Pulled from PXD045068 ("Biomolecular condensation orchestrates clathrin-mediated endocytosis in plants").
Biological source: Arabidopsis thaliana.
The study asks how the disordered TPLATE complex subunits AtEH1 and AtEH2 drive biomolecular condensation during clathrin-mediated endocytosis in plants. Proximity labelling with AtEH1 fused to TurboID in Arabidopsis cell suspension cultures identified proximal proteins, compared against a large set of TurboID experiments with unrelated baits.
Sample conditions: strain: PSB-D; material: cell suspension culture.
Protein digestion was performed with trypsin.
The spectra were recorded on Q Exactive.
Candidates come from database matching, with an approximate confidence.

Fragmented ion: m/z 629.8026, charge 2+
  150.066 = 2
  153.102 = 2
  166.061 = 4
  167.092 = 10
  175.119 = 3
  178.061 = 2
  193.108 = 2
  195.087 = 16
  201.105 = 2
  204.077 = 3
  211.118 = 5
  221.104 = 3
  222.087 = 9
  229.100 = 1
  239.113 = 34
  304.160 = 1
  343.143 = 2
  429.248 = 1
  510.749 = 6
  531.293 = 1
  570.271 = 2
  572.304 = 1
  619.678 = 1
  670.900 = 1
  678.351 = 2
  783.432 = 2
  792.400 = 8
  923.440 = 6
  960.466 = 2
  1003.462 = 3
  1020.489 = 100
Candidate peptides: {"THPMNFLNER": 0.99}
Mods: none
Elemental formula: C54H83N17O16S
Calculated mass: 1257.5924 Da
Error: -1.4 ppm
Matched intensity: 76%
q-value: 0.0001
Matched peaks:
mz,ion
175.119,y1
201.105,int. PM-CO
211.118,a2
221.104,b2-H2O
229.100,int. PM
239.113,b2
304.160,y2
343.143,int. PMN
510.749,y8²⁺
531.293,y4
570.271,y9-H2O²⁺
678.351,y5
792.400,y6
923.440,y7
1003.462,y8-NH3
1020.489,y8